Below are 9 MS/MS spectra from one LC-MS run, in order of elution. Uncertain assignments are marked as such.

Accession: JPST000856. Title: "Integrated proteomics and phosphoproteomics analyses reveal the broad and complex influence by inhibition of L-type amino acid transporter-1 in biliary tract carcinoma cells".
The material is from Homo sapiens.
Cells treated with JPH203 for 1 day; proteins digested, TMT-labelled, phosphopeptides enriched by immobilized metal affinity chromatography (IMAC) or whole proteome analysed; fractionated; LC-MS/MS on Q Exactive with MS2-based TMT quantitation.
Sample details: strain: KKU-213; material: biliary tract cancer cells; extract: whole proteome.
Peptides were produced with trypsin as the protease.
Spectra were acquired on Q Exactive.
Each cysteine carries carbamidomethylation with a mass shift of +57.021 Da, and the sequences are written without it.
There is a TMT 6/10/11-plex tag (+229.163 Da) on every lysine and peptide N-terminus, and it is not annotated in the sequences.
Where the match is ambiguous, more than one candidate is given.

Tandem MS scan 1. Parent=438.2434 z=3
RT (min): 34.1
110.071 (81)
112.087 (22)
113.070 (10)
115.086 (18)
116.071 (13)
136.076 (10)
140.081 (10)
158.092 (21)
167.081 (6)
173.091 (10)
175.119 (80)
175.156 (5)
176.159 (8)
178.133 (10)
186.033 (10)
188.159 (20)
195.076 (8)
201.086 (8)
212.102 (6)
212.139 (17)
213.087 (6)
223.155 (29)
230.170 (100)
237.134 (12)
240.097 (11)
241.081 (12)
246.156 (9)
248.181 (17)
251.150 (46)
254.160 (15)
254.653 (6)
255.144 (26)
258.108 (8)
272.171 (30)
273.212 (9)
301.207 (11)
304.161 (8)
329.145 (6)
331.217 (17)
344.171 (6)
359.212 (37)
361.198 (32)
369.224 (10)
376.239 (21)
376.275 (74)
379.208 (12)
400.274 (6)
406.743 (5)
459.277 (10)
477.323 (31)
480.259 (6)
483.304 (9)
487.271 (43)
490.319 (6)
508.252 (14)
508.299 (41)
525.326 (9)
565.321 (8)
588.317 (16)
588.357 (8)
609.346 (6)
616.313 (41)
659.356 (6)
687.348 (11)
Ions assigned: y1 175.119, y2 272.171, y4 525.326, b1 359.212, b2 487.271, b3 616.313, b4 687.348, y1-NH3 158.092, y2-H2O 254.160, y2-NH3 255.144, y4-NH3 508.299, y4-NH3²⁺ 254.653, y5-NH3 609.346, a1 331.217, a2 459.277, a3 588.317, a4 659.356, QEA internal 329.145, immonium R-NH3 112.087, whole tag 230.170
Leading candidate: EQEATPRPR
Confidence: 95%
Next best: none
Chemical formula: C52[13C]4H94N17[15N]O18
Precursor error: -1.1 ppm
Intensity explained: 45%

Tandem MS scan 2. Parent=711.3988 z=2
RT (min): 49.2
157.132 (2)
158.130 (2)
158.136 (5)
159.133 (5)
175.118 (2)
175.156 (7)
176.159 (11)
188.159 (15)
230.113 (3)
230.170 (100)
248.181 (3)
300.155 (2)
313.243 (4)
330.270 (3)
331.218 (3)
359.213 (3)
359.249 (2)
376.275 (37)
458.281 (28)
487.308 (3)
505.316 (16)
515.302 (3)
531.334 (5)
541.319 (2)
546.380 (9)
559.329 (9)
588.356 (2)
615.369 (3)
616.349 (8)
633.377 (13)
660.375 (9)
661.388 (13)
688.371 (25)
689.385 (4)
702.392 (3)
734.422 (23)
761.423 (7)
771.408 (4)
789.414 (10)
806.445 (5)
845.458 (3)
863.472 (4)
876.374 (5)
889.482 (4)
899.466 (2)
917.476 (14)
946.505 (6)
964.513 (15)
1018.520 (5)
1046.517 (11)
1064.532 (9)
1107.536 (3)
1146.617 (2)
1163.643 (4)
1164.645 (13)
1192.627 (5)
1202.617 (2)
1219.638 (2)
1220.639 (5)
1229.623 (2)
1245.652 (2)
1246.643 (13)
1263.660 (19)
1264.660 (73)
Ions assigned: y1 376.275, y2 505.316, y3 633.377, b1 331.218, b3 531.334, b4 660.375, b5 789.414, b6 917.476, b7 1046.517, y1-NH3 359.249, y2-H2O 487.308, y3-H2O 615.369, y3-NH3 616.349, b5-H2O 771.408, b6-H2O 899.466, a5 761.423, a6 889.482, a7 1018.520, parent-H2O²⁺ 702.392, whole tag 230.170
Leading candidate: TLSEEQEK
Confidence: 90%
Next best: none
Chemical formula: C55[13C]8H106N12[15N]2O22
Precursor error: +1.1 ppm
Intensity explained: 41%

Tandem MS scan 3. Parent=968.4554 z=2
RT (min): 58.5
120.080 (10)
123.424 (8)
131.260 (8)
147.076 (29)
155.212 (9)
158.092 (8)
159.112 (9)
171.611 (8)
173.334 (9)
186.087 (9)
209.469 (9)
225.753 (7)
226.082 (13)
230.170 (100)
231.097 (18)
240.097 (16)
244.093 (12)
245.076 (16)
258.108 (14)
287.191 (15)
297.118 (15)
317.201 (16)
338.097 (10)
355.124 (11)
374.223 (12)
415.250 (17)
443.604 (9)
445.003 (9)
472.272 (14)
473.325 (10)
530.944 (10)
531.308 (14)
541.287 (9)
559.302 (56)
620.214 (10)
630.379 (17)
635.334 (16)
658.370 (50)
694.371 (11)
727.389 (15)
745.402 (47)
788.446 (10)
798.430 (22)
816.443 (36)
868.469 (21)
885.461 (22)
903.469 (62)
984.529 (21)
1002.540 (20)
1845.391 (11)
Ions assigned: nothing assigned
Leading candidate: unknown

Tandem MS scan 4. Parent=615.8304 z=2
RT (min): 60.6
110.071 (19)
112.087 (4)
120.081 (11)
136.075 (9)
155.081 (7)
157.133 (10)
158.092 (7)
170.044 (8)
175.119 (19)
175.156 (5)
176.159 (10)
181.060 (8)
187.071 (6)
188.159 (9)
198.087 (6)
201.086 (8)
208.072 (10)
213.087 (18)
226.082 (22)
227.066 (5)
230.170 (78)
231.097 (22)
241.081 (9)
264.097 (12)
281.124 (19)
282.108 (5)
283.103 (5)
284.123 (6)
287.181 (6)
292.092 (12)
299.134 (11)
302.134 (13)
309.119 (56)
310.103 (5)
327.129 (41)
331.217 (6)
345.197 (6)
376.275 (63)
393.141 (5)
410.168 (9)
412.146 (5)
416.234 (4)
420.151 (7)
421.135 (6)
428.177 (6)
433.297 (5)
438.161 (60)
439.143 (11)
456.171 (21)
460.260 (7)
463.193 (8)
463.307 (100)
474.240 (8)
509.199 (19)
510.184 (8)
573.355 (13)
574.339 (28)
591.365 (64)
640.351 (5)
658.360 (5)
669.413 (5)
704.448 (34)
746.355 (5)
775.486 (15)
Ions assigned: nothing assigned
Leading candidate: none found

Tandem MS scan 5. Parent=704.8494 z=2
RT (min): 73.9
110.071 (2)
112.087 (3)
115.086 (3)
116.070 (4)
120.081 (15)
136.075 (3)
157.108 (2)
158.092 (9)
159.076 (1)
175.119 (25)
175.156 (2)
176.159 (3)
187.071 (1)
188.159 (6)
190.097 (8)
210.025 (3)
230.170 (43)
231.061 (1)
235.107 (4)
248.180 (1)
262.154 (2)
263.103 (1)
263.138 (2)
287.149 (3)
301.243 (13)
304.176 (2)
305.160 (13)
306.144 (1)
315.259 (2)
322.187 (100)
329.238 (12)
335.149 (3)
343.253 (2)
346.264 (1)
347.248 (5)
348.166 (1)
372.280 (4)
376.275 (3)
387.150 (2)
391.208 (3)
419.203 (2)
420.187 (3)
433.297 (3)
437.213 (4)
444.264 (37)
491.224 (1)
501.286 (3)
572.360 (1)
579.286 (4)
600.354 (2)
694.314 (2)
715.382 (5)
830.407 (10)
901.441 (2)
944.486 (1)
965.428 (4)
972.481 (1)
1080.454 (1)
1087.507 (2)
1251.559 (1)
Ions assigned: nothing assigned
Leading candidate: no reliable match

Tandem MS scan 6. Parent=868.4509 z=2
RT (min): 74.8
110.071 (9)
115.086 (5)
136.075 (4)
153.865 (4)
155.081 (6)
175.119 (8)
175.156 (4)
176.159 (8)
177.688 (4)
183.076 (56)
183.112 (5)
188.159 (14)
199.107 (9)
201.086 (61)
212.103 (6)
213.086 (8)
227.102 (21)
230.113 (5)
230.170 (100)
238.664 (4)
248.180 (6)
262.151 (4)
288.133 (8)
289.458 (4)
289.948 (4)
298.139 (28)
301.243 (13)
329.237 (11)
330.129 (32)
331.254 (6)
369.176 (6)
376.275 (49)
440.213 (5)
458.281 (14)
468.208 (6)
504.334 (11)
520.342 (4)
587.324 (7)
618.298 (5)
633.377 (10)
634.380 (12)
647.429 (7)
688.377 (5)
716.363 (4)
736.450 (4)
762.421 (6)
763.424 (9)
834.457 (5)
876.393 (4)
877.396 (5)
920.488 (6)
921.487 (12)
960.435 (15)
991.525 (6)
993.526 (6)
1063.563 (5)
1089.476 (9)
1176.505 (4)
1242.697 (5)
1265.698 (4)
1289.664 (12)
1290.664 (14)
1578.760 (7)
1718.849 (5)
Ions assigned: y1 376.275, y4 647.429, b1 329.237, b2 458.281, b3 587.324, b4 716.363, b6 960.435, b7 1089.476, b8 1176.505, a1 301.243, whole tag 230.170
Leading candidate: VEEEEDESALK
Confidence: 85%
Next best: none
Chemical formula: C68[13C]8H124N14[15N]2O29
Precursor error: -3.3 ppm
Intensity explained: 31%

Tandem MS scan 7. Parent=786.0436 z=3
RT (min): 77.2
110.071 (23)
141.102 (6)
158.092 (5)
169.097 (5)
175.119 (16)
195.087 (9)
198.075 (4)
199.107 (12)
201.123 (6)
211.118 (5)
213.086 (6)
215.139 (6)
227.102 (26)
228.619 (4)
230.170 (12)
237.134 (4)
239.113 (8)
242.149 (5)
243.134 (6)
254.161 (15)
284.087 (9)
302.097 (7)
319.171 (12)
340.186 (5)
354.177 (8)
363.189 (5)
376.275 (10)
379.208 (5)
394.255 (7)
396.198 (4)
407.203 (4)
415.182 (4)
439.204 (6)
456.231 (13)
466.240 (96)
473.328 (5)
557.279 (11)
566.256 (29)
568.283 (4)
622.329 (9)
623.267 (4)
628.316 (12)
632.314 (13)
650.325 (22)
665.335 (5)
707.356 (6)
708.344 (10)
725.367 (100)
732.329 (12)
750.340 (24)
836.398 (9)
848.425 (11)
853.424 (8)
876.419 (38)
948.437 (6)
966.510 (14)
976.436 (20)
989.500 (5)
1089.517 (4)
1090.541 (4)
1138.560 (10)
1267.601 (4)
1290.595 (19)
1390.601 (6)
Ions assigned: nothing assigned
Leading candidate: unknown

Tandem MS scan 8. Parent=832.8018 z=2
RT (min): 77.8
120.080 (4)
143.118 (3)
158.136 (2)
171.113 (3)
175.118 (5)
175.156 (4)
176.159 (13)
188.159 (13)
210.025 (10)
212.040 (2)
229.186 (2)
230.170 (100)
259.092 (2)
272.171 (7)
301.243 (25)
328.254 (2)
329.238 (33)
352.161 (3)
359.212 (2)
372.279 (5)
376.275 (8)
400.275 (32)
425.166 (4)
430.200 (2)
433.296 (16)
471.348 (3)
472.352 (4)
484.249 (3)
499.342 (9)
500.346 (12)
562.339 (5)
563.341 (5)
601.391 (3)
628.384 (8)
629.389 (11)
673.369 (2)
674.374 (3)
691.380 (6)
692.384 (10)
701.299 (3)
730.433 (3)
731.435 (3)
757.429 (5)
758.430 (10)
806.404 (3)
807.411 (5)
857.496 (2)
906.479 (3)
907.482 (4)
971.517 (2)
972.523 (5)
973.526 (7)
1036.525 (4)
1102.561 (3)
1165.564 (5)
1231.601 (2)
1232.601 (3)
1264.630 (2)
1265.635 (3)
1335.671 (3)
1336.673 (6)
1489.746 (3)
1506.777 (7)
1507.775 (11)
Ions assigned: nothing assigned
Leading candidate: unknown
Several fragments fit a peptide of similar m/z: VAVEEVDEEGK, 2+, precursor 831.45. Ions: y1 376.275, b2 400.275, y2 433.296, b3 499.342, y3 562.339, b4 628.384, y4 691.380, b5 757.429, y5 806.404

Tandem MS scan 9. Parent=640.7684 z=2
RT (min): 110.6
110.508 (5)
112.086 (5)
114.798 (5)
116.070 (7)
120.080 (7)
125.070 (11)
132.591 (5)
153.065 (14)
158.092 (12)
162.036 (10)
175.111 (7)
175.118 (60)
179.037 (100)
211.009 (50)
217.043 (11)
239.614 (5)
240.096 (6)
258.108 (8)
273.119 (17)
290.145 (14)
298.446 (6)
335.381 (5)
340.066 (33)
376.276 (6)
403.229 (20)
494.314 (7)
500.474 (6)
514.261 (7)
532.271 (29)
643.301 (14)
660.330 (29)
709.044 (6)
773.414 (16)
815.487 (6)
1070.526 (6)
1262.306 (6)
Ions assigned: nothing assigned
Leading candidate: unknown